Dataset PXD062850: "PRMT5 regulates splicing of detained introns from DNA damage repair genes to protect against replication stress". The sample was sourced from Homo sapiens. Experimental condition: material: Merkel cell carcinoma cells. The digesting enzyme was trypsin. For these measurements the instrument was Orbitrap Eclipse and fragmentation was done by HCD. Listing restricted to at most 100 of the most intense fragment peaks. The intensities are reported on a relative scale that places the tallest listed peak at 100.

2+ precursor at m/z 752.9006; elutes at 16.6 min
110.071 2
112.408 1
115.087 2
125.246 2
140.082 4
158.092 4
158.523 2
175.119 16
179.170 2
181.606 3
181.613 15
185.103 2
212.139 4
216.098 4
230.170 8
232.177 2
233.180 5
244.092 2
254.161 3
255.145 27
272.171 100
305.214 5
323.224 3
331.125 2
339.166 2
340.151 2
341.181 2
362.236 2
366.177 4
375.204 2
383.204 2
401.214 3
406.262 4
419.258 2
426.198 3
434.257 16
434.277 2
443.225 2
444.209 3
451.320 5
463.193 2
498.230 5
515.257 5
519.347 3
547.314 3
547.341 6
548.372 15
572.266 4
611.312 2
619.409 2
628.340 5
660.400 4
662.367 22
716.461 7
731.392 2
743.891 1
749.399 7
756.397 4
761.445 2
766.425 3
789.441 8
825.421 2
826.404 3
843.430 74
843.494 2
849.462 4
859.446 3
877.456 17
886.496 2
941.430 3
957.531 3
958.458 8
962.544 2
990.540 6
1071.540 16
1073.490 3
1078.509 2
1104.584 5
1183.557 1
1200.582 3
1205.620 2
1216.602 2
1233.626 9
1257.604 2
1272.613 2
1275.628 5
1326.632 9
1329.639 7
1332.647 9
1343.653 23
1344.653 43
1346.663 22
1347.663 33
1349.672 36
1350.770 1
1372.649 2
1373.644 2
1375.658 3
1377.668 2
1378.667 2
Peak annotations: 175.12 y1 +R, 272.17 y2 +P, 401.21 y3 +E, 515.26 y4 +N, 628.34 y5 +L, 756.40 y6 +Q, 843.43 y7 +S, 958.46 y8 +D, 1071.54 y9 +L, 434.26 b1 +(+304.21)-E, 547.34 b2 +L, 662.37 b3 +D, 749.40 b4 +S, 877.46 b5 +Q, 990.54 b6 +L, 1104.58 b7 +N, 1233.63 b8 +E, 158.09 y1-NH3, 254.16 y2-H2O, 255.15 y2-NH3, 383.20 y3-H2O, 498.23 y4-NH3, 611.31 y5-NH3, 825.42 y7-H2O, 826.40 y7-NH3, 941.43 y8-NH3, 731.39 b4-H2O, 859.45 b5-H2O, 1216.60 b8-NH3, 406.26 a1, 519.35 a2, 849.46 a5, 962.54 a6, 743.89 prec-H2O^2, 216.10 internal-SQ, 244.09 internal-NE, 331.13 internal-DSQ, 443.23 internal-SQLN, 444.21 internal-LDSQ, 305.21 tag ion
Candidate sequences:
#1 (+304.21)-ELDSQLNEPR [99%]
Theoretical neutral mass: 1503.7854 Da
Share of listed intensity explained: 54%
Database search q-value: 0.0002
Precursor neutral mass: 1503.787 Da
Stretches of unproven order: none